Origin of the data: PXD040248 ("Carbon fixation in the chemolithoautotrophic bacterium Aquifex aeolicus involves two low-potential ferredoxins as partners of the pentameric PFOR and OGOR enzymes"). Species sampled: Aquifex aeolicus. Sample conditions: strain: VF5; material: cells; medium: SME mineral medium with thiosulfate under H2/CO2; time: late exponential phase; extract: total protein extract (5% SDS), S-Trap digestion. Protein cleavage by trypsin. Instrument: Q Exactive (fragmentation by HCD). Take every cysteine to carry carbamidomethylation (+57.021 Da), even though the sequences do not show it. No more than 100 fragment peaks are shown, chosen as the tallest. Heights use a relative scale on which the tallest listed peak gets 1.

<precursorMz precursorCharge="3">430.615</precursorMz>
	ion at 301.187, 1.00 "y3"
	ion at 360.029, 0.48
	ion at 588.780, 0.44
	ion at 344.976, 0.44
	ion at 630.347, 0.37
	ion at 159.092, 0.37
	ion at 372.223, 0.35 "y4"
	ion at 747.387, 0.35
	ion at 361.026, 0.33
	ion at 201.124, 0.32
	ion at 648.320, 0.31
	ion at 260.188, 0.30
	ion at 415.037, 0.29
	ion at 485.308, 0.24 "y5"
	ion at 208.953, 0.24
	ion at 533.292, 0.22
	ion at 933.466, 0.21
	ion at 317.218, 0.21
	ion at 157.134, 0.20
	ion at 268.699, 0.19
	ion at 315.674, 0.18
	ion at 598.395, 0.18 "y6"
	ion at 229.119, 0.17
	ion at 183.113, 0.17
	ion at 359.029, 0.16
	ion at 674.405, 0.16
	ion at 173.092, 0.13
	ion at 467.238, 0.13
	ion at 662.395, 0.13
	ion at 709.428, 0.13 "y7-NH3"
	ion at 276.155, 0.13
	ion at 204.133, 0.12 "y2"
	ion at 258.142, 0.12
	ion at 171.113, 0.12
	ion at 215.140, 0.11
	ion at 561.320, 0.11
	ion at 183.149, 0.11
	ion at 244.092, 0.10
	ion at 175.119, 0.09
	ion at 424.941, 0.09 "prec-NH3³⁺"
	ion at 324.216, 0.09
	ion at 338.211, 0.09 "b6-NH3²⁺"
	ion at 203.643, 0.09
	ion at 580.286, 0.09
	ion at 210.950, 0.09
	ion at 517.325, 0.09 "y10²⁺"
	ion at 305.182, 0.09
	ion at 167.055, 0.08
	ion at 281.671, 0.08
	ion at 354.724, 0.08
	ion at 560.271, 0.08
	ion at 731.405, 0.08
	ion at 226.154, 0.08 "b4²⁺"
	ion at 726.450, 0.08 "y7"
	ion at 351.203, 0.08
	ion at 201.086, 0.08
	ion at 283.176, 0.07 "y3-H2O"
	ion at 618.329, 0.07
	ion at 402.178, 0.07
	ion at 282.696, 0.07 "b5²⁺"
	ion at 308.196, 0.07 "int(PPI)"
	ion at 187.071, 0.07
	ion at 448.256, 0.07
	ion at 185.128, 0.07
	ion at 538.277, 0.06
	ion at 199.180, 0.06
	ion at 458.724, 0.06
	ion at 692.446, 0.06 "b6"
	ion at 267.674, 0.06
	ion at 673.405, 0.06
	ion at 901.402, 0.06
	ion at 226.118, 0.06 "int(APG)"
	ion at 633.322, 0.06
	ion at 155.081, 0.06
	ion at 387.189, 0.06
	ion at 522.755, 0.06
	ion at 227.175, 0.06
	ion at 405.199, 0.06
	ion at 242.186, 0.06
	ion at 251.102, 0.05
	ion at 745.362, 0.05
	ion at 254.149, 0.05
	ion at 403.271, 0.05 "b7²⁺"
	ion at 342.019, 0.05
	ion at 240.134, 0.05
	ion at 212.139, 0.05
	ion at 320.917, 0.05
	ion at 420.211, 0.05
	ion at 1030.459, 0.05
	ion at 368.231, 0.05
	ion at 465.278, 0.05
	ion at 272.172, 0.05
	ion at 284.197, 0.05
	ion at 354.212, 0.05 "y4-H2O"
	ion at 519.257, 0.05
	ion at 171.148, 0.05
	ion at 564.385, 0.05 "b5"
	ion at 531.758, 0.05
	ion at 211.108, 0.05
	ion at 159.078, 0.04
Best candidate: KKPPIQIIAPGK
Confidence: 99%
Elemental formula: C61H108N16O14 | Bond coverage: 8 of 11 | From protein: Phenylalanine--tRNA ligase alpha subunit (pheS, O67087) | Position in protein: 181-192 | Protein's organism: Aquifex aeolicus